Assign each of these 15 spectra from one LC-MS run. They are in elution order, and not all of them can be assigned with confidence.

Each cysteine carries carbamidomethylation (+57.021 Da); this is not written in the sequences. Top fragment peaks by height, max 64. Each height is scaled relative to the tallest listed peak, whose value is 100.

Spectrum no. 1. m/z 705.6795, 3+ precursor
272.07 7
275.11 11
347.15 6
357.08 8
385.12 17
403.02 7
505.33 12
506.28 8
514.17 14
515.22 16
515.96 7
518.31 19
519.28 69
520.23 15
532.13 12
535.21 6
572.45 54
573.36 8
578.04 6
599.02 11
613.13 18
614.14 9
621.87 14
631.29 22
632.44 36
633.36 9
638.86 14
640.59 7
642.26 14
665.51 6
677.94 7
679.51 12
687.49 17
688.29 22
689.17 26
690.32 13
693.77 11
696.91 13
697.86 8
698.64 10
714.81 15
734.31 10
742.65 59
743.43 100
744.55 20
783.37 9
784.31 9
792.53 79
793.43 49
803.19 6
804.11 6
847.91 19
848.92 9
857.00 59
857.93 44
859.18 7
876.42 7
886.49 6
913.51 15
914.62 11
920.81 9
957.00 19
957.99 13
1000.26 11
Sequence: SDSLEVGNAVNPKPSDN[Deamidated]DKK (prob. 90%)
Calculated mass: 2114.0128 Da; Neutral mass: 2114.017 Da
Matched peaks:
y2	275.11
y4	505.33
y10^2	572.45
y11^2	621.87
y13^2	714.81
y14^2	742.65
y15^2	792.53
y16^2	857.00
y17^2	913.51
y18^2	957.00
b5	532.13
b6	631.29
b7	688.29
b18^2	920.81
b3-H2O	272.07
b4-H2O	385.12
b5-H2O	514.17
b8-H2O	784.31

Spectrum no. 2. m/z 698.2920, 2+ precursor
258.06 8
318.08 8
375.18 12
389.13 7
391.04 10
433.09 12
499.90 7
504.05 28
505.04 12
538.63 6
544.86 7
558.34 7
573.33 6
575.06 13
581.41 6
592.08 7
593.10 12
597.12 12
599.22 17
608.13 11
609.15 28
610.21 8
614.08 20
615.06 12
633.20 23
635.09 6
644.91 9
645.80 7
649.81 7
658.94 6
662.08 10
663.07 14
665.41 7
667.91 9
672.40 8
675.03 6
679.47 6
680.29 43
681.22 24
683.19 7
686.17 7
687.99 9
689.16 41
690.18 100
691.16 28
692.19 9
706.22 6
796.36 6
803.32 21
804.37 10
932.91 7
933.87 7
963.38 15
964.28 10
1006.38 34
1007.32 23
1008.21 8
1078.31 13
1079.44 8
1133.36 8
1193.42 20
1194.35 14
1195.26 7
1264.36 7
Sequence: MAN[Deamidated]DCIGEEVEK (prob. 98%)
Calculated mass: 1394.5694 Da; Neutral mass: 1394.569 Da
Matched peaks:
y3	375.18
y4	504.05
y5	633.20
y6	690.18
y7	803.32
y8	963.38
y9	1078.31
y10	1193.42
y10^2	597.12
y11	1264.36
b3	318.08
b4	433.09
b5	593.10
b6	706.22
y2-H2O	258.06
b5-H2O	575.06
parent-H2O^2	689.16
y4+i	505.04
y6+i	691.16
y7+i	804.37
y8+i	964.28
y9+i	1079.44
y10+i	1194.35

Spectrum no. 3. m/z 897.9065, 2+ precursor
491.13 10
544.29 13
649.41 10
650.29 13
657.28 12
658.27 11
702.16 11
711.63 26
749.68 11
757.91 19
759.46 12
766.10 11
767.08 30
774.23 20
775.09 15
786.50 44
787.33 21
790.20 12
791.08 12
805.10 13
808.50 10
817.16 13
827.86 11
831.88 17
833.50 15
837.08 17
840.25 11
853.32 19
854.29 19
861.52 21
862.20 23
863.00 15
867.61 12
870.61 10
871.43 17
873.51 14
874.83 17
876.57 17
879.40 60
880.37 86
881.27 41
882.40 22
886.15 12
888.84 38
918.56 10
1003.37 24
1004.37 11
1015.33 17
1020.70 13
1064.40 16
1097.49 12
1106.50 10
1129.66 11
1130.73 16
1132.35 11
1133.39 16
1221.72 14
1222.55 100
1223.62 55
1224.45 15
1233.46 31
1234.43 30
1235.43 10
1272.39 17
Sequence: FDQ[Deamidated]GLTESQMIEHMK (prob. 70%); alternatively FDQGLTESQ[Deamidated]MIEHMK (prob. 20%)
The fragments leave the site open.
Neutral mass: 1793.798 Da
Matched peaks for the leading candidate:
y5	657.28
y8	1003.37
y9	1132.35
y10	1233.46
b8	879.40
b7-H2O	774.23
b8-NH3	862.20
y4 or b5-H2O	544.29
parent-H2O^2	888.84
y8+i	1004.37

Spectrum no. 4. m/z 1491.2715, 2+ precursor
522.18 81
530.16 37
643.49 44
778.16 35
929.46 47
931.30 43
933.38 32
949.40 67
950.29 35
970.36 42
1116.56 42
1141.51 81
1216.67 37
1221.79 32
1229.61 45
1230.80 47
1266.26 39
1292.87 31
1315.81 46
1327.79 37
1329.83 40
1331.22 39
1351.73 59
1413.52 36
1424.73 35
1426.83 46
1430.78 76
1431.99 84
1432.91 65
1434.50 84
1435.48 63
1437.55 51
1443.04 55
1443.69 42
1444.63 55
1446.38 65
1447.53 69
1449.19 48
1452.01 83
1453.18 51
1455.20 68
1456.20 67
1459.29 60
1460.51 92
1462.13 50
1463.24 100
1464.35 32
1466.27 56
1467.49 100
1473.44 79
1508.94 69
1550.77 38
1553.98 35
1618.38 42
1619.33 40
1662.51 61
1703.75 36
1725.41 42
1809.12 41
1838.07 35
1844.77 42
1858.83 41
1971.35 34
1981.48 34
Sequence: THVLAPSATAPGATTSTSLTWGGGDLVAVGGK as its M+1 isotope (prob. 80%); alternatively something unlisted (prob. 20%)
Neutral mass: 2980.528 Da (M+1 peak)
Matched peaks:
y6	530.16
y7	643.49
y11	929.46
y13	1216.67
y14	1329.83
b5	522.18
b10	949.40
b10+i	950.29

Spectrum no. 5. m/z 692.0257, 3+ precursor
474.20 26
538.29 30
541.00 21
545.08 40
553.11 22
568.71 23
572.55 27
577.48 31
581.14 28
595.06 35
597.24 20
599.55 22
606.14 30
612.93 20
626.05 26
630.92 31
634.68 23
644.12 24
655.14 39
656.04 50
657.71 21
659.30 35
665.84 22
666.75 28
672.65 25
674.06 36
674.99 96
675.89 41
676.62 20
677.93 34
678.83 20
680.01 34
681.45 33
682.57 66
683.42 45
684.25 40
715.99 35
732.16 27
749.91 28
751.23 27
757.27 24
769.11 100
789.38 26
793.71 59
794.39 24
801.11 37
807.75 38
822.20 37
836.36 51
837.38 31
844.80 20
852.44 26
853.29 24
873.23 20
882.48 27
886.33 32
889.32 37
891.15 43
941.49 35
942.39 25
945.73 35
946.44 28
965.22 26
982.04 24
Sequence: PSLYDAYQHIELVAPTTR (prob. 99%)
Calculated mass: 2073.0531 Da; Neutral mass: 2073.055 Da
Matched peaks:
y4	474.20
y5	545.08
y8	886.33
y13^2	749.91
y14^2	807.75
y15^2	889.32
y16^2	945.73
y16^3	630.92
b9^2	538.29
b10^2	595.06
b11^2	659.30
b12^2	715.99
b14^2	801.11

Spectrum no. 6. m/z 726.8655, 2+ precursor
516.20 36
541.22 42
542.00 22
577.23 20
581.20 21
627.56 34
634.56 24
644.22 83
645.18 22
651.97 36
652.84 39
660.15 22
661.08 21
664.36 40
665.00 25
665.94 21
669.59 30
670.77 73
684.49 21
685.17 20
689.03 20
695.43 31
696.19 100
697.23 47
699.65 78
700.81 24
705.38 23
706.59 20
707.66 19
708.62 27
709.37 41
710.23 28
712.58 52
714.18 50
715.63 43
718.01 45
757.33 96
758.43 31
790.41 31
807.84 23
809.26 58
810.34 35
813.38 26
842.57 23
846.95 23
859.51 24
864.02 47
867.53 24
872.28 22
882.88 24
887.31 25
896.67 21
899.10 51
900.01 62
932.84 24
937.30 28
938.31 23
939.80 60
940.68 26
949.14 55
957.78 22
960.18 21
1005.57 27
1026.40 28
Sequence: none found
Neutral mass: 1451.716 Da

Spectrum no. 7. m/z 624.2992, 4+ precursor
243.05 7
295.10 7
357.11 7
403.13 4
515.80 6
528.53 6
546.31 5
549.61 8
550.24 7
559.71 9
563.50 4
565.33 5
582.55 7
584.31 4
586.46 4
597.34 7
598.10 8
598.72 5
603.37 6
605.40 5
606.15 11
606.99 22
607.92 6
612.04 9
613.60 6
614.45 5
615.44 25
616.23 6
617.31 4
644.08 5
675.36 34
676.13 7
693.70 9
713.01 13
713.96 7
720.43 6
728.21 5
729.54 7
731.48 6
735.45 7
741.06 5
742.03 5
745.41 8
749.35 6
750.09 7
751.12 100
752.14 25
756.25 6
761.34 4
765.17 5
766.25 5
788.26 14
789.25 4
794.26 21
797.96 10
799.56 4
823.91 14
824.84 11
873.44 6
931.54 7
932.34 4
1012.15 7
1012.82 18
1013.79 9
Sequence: IENLYDVFLNIRDDEAEHCK as its M+1 isotope (prob. 98%)
Calculated mass: 2492.1642 Da; Neutral mass: 2493.168 Da (M+1 peak)
Matched peaks:
y11^2	693.70
y13^2	823.91
y14^2	873.44
y16^2	1012.82
y16^3	675.36
y17^3	713.01
b2	243.05
b3	357.11
y19-H2O^3	788.26
y19^3 or b13-H2O^2	794.26

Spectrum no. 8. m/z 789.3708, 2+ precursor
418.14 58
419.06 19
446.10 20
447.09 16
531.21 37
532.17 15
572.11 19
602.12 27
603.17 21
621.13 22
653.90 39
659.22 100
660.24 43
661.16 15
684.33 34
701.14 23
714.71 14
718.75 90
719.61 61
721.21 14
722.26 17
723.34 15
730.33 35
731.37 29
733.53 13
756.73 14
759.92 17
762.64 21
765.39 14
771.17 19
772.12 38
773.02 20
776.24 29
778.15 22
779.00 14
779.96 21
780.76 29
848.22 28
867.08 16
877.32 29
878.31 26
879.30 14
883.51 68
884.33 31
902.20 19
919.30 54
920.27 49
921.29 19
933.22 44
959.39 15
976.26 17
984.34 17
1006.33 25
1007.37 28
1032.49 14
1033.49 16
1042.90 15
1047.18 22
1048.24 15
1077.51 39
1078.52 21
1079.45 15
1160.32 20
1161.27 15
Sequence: N[Deamidated]GEQAAEFAGALGWR (prob. 80%); alternatively NGEQ[Deamidated]AAEFAGALGWR (prob. 15%)
The fragments leave the site open.
Neutral mass: 1576.727 Da
Matched peaks for the leading candidate:
y3	418.14
y4	531.21
y5	602.12
y6	659.22
y7	730.33
y8	877.32
y9	1006.33
y10	1077.51
b6	572.11
b7	701.14
b8	848.22
b9	919.30
b10	976.26
y3+i	419.06
y4+i	532.17
y6+i	660.24
y10+i	1078.52

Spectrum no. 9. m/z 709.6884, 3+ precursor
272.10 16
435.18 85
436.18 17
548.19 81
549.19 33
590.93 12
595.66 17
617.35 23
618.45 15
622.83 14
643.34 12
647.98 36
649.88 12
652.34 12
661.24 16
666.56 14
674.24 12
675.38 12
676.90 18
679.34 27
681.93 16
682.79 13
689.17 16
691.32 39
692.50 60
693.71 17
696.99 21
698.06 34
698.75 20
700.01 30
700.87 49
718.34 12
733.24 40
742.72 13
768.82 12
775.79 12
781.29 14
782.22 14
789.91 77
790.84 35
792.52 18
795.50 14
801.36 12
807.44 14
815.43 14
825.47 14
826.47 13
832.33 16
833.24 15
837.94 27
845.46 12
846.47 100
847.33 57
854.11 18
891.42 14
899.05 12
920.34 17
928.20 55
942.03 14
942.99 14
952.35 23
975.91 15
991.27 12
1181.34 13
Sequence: LAEYMTDEEVLNGIIYPR as its M+1 isotope (prob. 99%)
Calculated mass: 2125.0402 Da; Neutral mass: 2126.043 Da (M+1 peak)
Matched peaks:
y2	272.10
y3	435.18
y4	548.19
y5	661.24
y6	718.34
y7	832.33
y11^2	652.34
y14^2	825.47
b10	1181.34
b11^2	647.98
b13^2	733.24
b14^2	789.91
b15^2	846.47
b16^2	928.20
y7-NH3	815.43
b6-H2O	691.32
y3+i	436.18
y4+i	549.19

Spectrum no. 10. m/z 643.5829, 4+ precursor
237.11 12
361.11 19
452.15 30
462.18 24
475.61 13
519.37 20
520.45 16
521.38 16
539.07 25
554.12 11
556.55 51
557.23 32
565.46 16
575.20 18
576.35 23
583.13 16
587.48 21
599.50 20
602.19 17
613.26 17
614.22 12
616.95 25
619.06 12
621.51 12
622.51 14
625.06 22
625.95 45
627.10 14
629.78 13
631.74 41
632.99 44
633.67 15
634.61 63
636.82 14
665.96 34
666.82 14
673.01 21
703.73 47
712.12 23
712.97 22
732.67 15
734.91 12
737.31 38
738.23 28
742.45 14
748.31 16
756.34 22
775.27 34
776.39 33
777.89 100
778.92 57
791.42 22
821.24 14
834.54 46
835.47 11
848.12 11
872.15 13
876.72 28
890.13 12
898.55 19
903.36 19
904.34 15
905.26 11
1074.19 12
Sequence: SRNPPTHPPYFEMIQEAITTLK as its M+1 isotope (prob. 80%); alternatively something unlisted (prob. 20%)
Neutral mass: 2570.302 Da (M+1 peak)
Matched peaks:
y3	361.11
y4	462.18
y5	575.20
y7	775.27
y8	903.36
b13^2	777.89
b14^2	834.54
b15^2	898.55
b17^3	665.96

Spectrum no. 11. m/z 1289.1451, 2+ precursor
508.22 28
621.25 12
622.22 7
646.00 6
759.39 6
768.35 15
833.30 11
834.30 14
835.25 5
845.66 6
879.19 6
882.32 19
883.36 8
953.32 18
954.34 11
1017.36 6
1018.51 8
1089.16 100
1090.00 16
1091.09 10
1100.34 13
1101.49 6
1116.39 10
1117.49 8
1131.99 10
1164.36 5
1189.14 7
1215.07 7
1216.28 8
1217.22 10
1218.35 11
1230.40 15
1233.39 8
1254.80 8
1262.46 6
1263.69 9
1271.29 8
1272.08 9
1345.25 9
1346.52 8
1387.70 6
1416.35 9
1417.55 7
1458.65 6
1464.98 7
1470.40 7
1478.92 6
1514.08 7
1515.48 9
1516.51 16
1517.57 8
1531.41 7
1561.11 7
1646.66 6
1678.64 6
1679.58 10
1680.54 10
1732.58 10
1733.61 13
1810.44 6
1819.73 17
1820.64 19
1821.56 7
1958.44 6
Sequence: RTYSLGSFDYRVDEEVEAVVSR (prob. 35%); alternatively something unlisted (prob. 65%)
Neutral mass: 2576.276 Da
Matched peaks:
y7	759.39
y9	1017.36
y12	1387.70
y14^2	833.30
b4	508.22
b5	621.25
b11	1346.52
b5+i	622.22

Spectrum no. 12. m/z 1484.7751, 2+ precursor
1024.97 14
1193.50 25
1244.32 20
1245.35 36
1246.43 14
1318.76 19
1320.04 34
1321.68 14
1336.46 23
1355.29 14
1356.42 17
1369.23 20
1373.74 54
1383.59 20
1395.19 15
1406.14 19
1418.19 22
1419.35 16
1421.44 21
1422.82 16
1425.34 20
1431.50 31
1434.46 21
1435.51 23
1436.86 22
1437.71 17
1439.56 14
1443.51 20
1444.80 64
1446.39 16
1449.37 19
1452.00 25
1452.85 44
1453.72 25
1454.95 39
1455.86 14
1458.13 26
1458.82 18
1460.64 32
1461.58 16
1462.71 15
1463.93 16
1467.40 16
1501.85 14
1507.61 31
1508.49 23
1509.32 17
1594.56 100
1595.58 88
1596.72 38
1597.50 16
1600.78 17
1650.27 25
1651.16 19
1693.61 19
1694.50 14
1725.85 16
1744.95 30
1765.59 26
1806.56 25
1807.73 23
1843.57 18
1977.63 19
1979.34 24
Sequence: ALSSAYMPIGAVLVSPEITEVIYSQSNK as its M+1 isotope (prob. 15%); alternatively IM[Oxidation]AFVGGPSTEGPGAIVSKSLSEPIRSHK (prob. 10%); alternatively WSCPLTAVLVVAAVKPSLSQEM[Oxidation]LPEAR (prob. 5%); alternatively something unlisted (prob. 70%)
The fragments do not clearly separate these candidates.
Neutral mass: 2967.536 Da (M+1 peak)
Matched peaks for the leading candidate:
y13	1507.61
y14	1594.56
y15	1693.61
b14	1373.74
b15	1460.64
b15+i	1461.58
y13+i	1508.49
y14+i	1595.58
y15+i	1694.50

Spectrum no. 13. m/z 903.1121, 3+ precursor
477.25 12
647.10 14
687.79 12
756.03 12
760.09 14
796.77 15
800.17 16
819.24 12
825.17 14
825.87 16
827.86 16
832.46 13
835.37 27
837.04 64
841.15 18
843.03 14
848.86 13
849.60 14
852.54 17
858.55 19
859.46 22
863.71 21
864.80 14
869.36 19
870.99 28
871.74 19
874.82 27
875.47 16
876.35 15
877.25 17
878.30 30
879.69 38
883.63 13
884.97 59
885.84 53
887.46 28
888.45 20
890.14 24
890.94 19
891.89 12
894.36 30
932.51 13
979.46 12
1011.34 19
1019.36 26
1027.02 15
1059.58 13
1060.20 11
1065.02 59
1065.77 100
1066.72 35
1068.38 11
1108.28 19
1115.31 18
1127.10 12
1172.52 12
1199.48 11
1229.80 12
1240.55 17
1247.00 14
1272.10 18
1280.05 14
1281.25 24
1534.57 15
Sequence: NVSSWNESMDALSIGINQLGLSGWK as its M+1 isotope (prob. 75%); alternatively something unlisted (prob. 25%)
Neutral mass: 2706.314 Da (M+1 peak)
Matched peaks:
y4	477.25
y11	1172.52
y23^2	1247.00
b14	1534.57

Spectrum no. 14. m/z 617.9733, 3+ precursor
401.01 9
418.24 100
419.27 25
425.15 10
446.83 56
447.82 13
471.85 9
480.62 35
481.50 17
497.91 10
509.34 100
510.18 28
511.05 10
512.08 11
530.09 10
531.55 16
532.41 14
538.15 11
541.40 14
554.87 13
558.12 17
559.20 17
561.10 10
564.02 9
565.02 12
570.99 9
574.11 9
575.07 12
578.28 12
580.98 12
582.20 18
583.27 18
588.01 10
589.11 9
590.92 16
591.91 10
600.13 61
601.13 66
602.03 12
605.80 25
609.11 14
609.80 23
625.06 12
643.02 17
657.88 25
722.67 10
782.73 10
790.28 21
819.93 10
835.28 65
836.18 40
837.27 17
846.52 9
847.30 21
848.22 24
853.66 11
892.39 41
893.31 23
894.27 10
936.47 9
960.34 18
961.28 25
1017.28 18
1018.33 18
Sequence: N[Deamidated]GVEEIFGLGPLSDFEK (prob. 95%)
Calculated mass: 1850.8938 Da; Neutral mass: 1850.898 Da
Matched peaks:
y4	538.15
y7	835.28
y7^2	418.24
y8	892.39
y8^2	446.83
b4	401.01
b5	530.09
b7	790.28
b8	847.30
b9	960.34
b9^2	480.62
b10^2	509.34
b13^2	657.88
b5-H2O	512.08
y7+i	836.18
y8+i	893.31

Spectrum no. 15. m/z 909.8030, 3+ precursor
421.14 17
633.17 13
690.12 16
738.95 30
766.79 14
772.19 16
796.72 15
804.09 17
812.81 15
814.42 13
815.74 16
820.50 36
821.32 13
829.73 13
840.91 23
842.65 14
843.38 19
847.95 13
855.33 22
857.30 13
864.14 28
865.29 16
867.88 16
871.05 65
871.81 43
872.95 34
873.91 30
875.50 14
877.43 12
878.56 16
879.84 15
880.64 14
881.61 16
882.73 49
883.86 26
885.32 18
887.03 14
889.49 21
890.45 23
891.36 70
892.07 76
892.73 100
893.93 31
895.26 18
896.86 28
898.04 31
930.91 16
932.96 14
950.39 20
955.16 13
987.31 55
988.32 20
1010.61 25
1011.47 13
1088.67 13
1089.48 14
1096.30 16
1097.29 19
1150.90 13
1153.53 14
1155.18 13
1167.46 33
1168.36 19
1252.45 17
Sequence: VLVSYIEEYAPIVYTPTVGLVCQN (prob. 90%)
Calculated mass: 2726.3877 Da; Neutral mass: 2726.387 Da
Matched peaks:
y3	421.14
y5	633.17
y6	690.12
y8	890.45
y9	987.31
b10	1167.46
b13^2	738.95
b14^2	820.50
b15^2	871.05
b18-H2O^2	1010.61
y9+i	988.32
b10+i	1168.36

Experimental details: Digested with trypsin. Fragmentation | CID. Fragment m/z values are accurate only to about 0.5.